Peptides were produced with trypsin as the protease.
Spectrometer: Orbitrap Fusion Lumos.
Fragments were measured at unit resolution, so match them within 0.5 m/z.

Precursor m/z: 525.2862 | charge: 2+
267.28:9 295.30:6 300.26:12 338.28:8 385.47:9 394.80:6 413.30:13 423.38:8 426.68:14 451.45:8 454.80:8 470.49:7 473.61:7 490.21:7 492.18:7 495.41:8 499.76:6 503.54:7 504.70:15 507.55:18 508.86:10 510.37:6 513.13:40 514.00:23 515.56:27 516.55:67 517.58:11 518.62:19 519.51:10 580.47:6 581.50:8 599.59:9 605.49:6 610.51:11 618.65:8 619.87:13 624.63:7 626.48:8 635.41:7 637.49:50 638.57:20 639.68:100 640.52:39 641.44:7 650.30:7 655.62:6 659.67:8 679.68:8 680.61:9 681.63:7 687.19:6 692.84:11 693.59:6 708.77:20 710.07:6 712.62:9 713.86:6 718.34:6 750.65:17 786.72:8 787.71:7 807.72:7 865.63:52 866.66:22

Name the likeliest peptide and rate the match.
AIDLGELYR, probability 0.99

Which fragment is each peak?
y2 at 338.28; y3 at 451.45; y4 at 580.47; y5 at 637.49; y6 at 750.65; y7 at 865.63; b3 at 300.26; b4 at 413.30; b5 at 470.49; b6 at 599.59; b7 at 712.62; b6-H2O at 581.50; parent-H2O++ at 516.55; y5 iso1 at 638.57; y7 iso1 at 866.66

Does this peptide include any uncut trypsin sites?
There are none.

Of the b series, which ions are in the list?
b3, b4, b5, b6 and b7.

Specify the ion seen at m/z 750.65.
The peak at m/z 750.65 is assigned to y6, which represents the last 6 residues (LGELYR), charge 1+.

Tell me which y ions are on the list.
y2, y3, y4, y5, y6 and y7.